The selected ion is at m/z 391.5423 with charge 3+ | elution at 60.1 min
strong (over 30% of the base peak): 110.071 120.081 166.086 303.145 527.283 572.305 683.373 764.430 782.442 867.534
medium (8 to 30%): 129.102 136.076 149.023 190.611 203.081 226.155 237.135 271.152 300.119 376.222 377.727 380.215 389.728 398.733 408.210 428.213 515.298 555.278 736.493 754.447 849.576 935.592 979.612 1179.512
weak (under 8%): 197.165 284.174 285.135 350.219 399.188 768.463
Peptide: KPSDVMLVHF
Confidence: very high
Calculated mass: 1171.6060 Da
Mass error: -0.8 ppm
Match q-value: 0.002
From protein: Ataxin-2-like protein (ATXN2L, Q8WWM7)
Protein positions: 186-195
Order not fixed by the main ion series: K1-P2, S3-D4, L7-V8
Fragment matches: imm H (110.071); imm F (120.081); y(1) (166.086); b(2) (226.155); y(2)-H2O (285.135); PSD internal (300.119); y(2) (303.145); LVH internal (350.219); PSDV internal (399.188); b(4) (428.213); y(4) (515.298); b(5) (527.283)
Likely also present: RNHFKVLIF, charge 3, m/z 391.90; its peaks: b(2) (271.152); b(3) (408.210); b(4) (555.278); b(5) (683.373); b(6) (782.442)

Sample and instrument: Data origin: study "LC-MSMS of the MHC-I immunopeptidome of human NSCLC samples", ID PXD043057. The specimen is from Homo sapiens. Sample conditions: material: lung tumor tissue; clinical group: non-small cell lung carcinoma; extract: MHC class I immunoprecipitation (W6/32), eluted peptides. The spectra come from peptides that were not subjected to protease digestion. Analysis was carried out on orbitrap.